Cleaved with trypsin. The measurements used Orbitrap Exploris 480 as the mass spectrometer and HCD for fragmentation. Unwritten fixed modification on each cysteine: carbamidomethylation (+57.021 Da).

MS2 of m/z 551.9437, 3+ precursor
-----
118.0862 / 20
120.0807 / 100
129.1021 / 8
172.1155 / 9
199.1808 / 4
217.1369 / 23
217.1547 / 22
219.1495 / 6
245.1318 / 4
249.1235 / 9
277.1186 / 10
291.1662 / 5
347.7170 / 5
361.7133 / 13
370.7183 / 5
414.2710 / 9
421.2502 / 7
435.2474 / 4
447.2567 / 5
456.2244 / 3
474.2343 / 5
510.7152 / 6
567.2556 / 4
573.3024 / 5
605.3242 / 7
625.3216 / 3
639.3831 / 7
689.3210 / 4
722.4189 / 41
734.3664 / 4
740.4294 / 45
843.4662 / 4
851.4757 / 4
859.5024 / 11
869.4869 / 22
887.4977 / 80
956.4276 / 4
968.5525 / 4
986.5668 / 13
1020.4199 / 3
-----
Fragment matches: 120.0807 = imm F, 129.1021 = y1-H2O, 199.1808 = a2, 291.1662 = y3, 447.2567 = y5, 605.3242 = y7, 734.3664 = y8
Sequence: ILNEMATFESAGVSGK
P(correct): 90%
PTMs: none
Formula: C71H116N18O25S
Monoisotopic mass: 1652.8080 Da
Share of listed intensity explained: 24%
Bonds covered: 4 of 15
Neutral mass: 1652.809 Da
Residues whose order the peaks leave open: I1-F8, S10-A11, G12-V13, S14-K16